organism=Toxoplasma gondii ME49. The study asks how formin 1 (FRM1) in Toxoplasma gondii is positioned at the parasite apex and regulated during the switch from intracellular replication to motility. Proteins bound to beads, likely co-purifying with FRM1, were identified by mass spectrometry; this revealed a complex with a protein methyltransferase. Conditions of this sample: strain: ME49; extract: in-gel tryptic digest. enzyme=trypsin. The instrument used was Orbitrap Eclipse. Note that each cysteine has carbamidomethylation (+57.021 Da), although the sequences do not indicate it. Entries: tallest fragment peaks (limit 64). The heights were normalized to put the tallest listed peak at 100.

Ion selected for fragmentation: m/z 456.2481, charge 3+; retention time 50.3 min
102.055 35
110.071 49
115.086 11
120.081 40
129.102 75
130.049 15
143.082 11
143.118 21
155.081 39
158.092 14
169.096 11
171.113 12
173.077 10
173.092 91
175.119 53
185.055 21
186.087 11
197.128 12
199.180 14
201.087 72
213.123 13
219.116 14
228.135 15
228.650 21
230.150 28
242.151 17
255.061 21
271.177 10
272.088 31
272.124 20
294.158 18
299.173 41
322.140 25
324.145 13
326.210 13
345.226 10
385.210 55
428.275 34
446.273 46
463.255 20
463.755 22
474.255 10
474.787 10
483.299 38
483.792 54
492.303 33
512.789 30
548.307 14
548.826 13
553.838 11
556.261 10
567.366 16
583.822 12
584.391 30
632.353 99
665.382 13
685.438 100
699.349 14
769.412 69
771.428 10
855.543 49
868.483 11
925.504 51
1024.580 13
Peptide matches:
* AEAAVGVHWGTLR, probability 99%
Bonds covered: 9 of 12
Protein: N-acyl-phosphatidylethanolamine-hydrolyzing phospholipase D family protein (TGME49_320490, A0A125YX08)
Position in protein: 722-734
Measured neutral mass: 1365.722 Da
Order not fixed by the main ion series: A1-E2, G10-L12
Peak annotations:
E immonium: 102.055
H immonium: 110.071
int AA-CO: 115.086
int AA: 143.082
int AV-CO: 143.118
y(1)-NH3: 158.092
int AV: 171.113
a(2): 173.092
y(1): 175.119
b(2): 201.087
int AVG: 228.135
int AAV: 242.151
y(2)-NH3: 271.177
b(3): 272.124
int GVH: 294.158
int AAVG: 299.173
int HW: 324.145
y(6)^2+: 385.210
y(4): 446.273
y(8)^2+: 463.255
y(8)^2+ M+1: 463.755
y(9)^2+: 512.789
y(10)^2+: 548.307
y(11)^2+: 583.822
y(5): 632.353
y(6): 769.412
y(7): 868.483
y(8): 925.504
y(9): 1024.580